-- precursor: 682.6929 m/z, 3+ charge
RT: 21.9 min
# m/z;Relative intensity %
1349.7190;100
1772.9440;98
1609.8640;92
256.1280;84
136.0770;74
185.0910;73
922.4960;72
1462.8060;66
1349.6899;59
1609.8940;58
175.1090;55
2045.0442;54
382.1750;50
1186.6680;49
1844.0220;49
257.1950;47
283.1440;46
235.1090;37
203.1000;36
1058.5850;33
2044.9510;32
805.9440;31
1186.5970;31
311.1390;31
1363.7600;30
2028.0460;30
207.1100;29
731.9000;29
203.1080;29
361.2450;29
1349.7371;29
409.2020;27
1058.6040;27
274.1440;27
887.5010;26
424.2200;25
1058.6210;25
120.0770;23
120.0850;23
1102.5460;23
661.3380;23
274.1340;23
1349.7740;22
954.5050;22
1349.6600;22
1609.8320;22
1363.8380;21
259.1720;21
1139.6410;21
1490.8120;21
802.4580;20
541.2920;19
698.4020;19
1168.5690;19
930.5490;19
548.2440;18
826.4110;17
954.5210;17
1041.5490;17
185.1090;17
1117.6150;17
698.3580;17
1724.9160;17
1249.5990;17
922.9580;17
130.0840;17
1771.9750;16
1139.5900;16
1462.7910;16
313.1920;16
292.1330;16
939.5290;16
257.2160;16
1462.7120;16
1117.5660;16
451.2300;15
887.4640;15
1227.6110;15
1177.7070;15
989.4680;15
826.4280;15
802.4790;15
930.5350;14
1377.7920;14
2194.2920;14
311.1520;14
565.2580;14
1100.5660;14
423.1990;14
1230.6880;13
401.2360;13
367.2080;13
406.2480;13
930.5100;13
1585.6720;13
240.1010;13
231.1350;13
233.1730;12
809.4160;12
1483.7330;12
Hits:
- TTAYFLYQQQGRLDKLT [99%]
Elemental formula: C93H144N24O28 | Calculated monoisotopic mass: 2045.0582 Da | Error: -0.6 ppm | Explained intensity: 37% | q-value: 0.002 | Species: Homo sapiens | Measured neutral mass: 2045.057 Da | Order not fixed by the main ion series: G11-D14, K15-T17
Ion assignments:
361.2450  y3
802.4790  y7
930.5350  y8
1058.6040  y9
1186.6680  y10
1349.7190  y11
1462.8060  y12
731.9000  y12++
1609.8640  y13
1772.9440  y14
922.4960  y15++
203.1000  b2
274.1440  b3
1041.5490  y9-NH3
185.0910  b2-H2O
256.1280  b3-H2O
175.1090  a2
382.1750  internal-AYF
548.2440  internal-YQQQ
136.0770  Y immonium

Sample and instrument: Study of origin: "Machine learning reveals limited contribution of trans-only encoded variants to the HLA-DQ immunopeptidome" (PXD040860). The sample under study is from Homo sapiens. Experimental condition: run type: fraction series; strain: IHW09072; material: HLA-homozygous B lymphoblastoid cells; medium: RPMI with 15% fetal bovine serum and sodium pyruvate; extract: HLA-DQ-bound peptides (SPVL3 antibody affinity eluate); fraction: RP-HPLC fraction 22. The peptides under study were measured in the absence of a protease digestion step. Spectra were acquired on TripleTOF 5600.